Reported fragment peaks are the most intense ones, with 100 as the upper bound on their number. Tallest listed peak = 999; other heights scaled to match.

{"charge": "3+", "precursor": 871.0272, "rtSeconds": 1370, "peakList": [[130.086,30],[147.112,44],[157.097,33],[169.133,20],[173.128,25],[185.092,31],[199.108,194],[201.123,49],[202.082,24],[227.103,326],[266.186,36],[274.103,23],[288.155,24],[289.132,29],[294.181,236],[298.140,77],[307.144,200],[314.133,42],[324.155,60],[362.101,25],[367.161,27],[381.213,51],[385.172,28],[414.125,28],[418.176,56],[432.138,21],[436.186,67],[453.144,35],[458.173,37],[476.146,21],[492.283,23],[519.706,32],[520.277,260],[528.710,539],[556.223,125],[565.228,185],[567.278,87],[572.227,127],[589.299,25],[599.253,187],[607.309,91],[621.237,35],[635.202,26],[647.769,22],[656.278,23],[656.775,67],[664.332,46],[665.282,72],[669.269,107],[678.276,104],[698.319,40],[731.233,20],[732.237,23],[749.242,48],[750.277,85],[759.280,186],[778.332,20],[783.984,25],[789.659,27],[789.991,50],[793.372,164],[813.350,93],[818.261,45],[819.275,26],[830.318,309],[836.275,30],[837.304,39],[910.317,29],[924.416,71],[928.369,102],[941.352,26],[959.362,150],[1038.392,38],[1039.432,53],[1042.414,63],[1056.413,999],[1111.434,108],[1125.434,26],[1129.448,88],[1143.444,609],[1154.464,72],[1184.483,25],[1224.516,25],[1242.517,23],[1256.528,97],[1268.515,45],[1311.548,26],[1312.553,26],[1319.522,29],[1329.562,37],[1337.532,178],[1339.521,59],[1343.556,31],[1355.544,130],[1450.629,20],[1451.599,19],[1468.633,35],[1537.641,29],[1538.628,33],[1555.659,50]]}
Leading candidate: PEPPVSGEMDDNSLSPEAC(+57.02)YEC(+57.02)K
Assignment confidence: firm, 99%
Modified residues: carbamidomethylation on C19 and carbamidomethylation on C22
Monoisotopic mass: 2610.0560 Da
Intensity explained: 77%
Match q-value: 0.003
Source protein: Fibrillin-1 (FBN1, P35555)
Protein's organism: Homo sapiens
Measured neutral mass: 2610.060 Da
Cleavage: one end was not made by the enzyme
Residues the ladder does not order: P1-E2, P4-V5
Matched peaks: y1 147.112, y2 307.144, y3 436.186, y4 599.253, y5 759.280, y6 830.318, y7 959.362, y8 1056.413, y8^2 528.710, y9 1143.444, y9^2 572.227, y10 1256.528, y11 1343.556, b2 227.103, b3 324.155, b5 520.277, b6 607.309, b7 664.332, b8 793.372, b9 924.416, b10 1039.432, b11 1154.464, b12 1268.515, b13 1355.544, b14 1468.633, b15 1555.659, y1-NH3 130.086, y2-H2O 289.132, y3-H2O 418.176, y7-H2O 941.352, y8-H2O^2 519.706, y9-H2O 1125.434, y21-NH3^2 1184.483, b6-H2O 589.299, b13-H2O 1337.532, b14-H2O 1450.629, b14-NH3 1451.599, b15-H2O 1537.641, b15-NH3 1538.628, a2 199.108, a5 492.283, internal SP-CO 157.097, internal SL-CO 173.128, internal SP 185.092, internal SL 201.123, internal NS 202.082, internal SGE 274.103, internal SLS 288.155, internal PPV 294.181, internal PEA 298.140, internal SPE 314.133, internal MDD 362.101, internal PPVS 381.213, internal SPEA 385.172, internal DDNS 432.138, internal C(+57.02)YE 453.144, internal PEAC(+57.02) 458.173, internal MDDN 476.146, internal PPVSGE 567.278, internal PEAC(+57.02)Y 621.237, internal PEAC(+57.02)YE 750.277

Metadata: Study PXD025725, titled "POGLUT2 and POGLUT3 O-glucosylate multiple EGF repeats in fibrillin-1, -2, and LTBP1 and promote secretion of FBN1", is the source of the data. In terms of species, the sample is from Homo sapiens. Recorded for this sample: strain: HEK293T; material: recombinant protein purified from conditioned medium; genotype: wild type; protein: FBN1 C-terminal fragment. Digestion was done with trypsin. Instrument and fragmentation method: Q Exactive, HCD.